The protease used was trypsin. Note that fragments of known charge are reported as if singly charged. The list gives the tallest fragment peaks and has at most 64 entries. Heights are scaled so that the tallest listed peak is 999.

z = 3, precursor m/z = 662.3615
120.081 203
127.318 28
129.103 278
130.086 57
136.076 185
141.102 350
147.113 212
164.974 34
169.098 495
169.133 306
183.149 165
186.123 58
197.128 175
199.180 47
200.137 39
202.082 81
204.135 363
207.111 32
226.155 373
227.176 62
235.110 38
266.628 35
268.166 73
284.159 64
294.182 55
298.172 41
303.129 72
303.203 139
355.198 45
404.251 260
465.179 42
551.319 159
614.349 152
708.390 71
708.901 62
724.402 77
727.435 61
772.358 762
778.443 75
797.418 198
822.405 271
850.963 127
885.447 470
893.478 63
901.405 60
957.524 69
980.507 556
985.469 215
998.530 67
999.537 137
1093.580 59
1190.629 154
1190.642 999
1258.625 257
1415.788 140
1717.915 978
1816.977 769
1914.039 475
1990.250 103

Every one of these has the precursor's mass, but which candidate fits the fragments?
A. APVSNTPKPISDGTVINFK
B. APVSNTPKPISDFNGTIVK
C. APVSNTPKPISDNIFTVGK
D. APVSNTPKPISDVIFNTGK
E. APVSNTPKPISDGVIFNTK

C - APVSNTPKPISDNIFTVGK.

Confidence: 99%
Peak assignments: y11 (1190.64); y16 (1717.92); y17 (1816.98); y9 (980.51); b2 (169.10); y18 (1914.04); internal PK (226.16); y2 (204.14); a2 (141.10); internal PV-CO (169.13); y1-H2O (129.10); y4 (404.25); y1 (147.11); immonium F (120.08); internal PV (197.13); y5 (551.32); y13 (1415.79); y3 (303.20); internal SN (202.08); y7 (778.44); b3 (268.17); internal SNT (303.13); y18++ (957.52); internal PVS (284.16); y8 (893.48); y10 (1093.58); y2-H2O (186.12); y1-NH3 (130.09); b4 (355.20)